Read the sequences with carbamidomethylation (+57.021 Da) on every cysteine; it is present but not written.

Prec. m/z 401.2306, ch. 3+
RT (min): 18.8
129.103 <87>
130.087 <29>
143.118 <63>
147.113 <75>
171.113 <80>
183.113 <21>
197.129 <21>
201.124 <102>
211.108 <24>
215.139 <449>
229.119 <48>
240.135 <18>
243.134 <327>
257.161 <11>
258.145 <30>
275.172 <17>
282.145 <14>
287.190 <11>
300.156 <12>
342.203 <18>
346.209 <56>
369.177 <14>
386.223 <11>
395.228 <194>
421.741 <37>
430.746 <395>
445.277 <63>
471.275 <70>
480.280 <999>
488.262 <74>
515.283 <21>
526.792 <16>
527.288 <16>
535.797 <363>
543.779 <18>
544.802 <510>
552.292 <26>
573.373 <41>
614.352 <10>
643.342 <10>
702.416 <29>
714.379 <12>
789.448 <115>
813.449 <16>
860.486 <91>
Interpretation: LEVASEKVAQK (prob. 0.99)
Mods: none
Molecular formula: C52H92N14O18
Theoretical neutral mass: 1200.6714 Da
Explained intensity: 94%
Order not shown by the fragments: none
Peak assignments:
129.103 <87> (y1-18)
130.087 <29> (y1-17)
143.118 <63> (int. VA-28)
147.113 <75> (y1)
171.113 <80> (int. VA)
183.113 <21> (?)
197.129 <21> (?)
201.124 <102> (int. EV-28)
211.108 <24> (int. EV-18)
215.139 <449> (a2)
229.119 <48> (int. EV)
240.135 <18> (?)
243.134 <327> (b2)
257.161 <11> (y2-18)
258.145 <30> (y2-17)
275.172 <17> (y2)
282.145 <14> (int. EVA-18)
287.190 <11> (y5^2)
300.156 <12> (int. EVA)
342.203 <18> (b3)
346.209 <56> (y3)
369.177 <14> (?)
386.223 <11> (y7-18^2)
395.228 <194> (y7^2)
421.741 <37> (y8-18^2)
430.746 <395> (y8^2)
445.277 <63> (y4)
471.275 <70> (y9-18^2)
480.280 <999> (y9^2)
488.262 <74> (?)
515.283 <21> (?)
526.792 <16> (?)
527.288 <16> (?)
535.797 <363> (y10-18^2)
543.779 <18> (?)
544.802 <510> (y10^2)
552.292 <26> (?)
573.373 <41> (y5)
614.352 <10> (?)
643.342 <10> (?)
702.416 <29> (y6)
714.379 <12> (?)
789.448 <115> (y7)
813.449 <16> (?)
860.486 <91> (y8)

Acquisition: Sample conditions: run type: standard. Fragmentation type: HCD. Source: synthetic peptides.